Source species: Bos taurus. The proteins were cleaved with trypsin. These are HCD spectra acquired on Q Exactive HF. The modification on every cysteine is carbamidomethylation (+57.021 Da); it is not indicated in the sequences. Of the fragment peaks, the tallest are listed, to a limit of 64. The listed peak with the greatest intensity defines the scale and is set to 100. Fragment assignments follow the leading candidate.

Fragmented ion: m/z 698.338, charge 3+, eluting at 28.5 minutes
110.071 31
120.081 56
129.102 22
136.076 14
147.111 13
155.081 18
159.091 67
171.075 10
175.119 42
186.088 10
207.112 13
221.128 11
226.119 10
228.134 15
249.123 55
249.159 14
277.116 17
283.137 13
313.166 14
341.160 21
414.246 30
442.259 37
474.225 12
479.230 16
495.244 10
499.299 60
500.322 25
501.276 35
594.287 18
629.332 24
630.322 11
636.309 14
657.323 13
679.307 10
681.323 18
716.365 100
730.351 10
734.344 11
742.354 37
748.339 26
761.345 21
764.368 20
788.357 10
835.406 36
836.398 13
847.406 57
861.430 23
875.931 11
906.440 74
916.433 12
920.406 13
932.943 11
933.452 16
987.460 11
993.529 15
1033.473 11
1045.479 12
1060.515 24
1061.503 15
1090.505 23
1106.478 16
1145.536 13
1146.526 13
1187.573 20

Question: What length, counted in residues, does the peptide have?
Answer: Peptide length = 21 residues.

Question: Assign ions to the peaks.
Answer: [(175.12, "y1"), (414.25, "y4"), (501.28, "y5"), (629.33, "y6"), (716.37, "y7"), (847.41, "y8"), (1033.47, "y9"), (1090.51, "y10"), (1187.57, "y11"), (594.29, "y11^2"), (228.13, "b3"), (636.31, "b7"), (764.37, "b8"), (835.41, "b9"), (906.44, "b10"), (1060.52, "b12"), (788.36, "b16-NH3^2"), (155.08, "int PG"), (226.12, "int APG"), (341.16, "int PGW"), (110.07, "immonium H"), (159.09, "immonium W")]

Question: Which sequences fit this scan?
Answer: GAVEAAHQAAPGWMSQSPAAR
How sure: secure, 99%
Also possible: nothing close

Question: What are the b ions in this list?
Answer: b3, b7, b8, b9, b10 and b12.

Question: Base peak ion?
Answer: At m/z 716.365 the ion is y7, which denotes the last 7 residues (SQSPAAR), charge 1+.

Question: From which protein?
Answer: Aldehyde dehydrogenase family 16 member A1 (ALDH16A1, A6QR56), residues 566 to 586.

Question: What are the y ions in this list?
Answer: y1, y4, y5, y6, y7, y8, y9, y10 and y11.